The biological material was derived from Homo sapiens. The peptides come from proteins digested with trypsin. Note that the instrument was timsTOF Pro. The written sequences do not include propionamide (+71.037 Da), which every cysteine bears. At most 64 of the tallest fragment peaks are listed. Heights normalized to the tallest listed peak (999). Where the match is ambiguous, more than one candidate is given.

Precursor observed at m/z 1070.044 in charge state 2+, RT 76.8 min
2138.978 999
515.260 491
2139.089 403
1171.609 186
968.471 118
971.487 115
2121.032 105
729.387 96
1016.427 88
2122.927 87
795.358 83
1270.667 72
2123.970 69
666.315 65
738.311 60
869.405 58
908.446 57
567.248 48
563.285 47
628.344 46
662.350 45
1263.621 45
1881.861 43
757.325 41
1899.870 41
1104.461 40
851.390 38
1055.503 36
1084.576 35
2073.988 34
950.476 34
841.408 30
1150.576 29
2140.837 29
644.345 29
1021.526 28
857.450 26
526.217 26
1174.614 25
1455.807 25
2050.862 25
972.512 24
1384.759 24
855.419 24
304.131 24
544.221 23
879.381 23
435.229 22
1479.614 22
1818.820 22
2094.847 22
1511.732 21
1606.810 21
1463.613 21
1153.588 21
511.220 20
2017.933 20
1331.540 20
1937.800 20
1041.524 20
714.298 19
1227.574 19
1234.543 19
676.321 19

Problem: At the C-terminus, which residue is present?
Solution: The residue is arginine (R).

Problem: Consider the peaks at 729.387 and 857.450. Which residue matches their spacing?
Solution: Observed difference: 128.063. Matching residue: glutamine (Q). Residue mass: 128.059.

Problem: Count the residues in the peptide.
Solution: Its length is 19 residues.

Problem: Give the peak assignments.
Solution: 515.26: y_4; 628.34: y_5; 729.39: y_6; 857.45: y_7; 971.49: y_8; 1084.58: y_9; 1171.61: y_10; 1270.67: y_11; 511.22: b_4; 869.41: b_8; 968.47: b_9; 1055.50: b_10; 1511.73: b_14; 1153.59: y_10-H2O; 738.31: b_7-H2O; 851.39: b_8-H2O; 950.48: b_9-H2O; 1150.58: b_11-H2O; 1606.81: b_15-H2O; 841.41: a_8

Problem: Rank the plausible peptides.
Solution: {"YAEFSSALVSINQTIPNER": "high"}

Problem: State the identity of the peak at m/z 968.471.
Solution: At m/z 968.471: b_9, corresponding to the first 9 residues (YAEFSSALV), charge 1+.

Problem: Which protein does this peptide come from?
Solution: Vacuolar protein sorting-associated protein 52 homolog (VPS52, Q8N1B4), residues 513 to 531.

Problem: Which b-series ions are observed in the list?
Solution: b4, b8, b9, b10 and b14.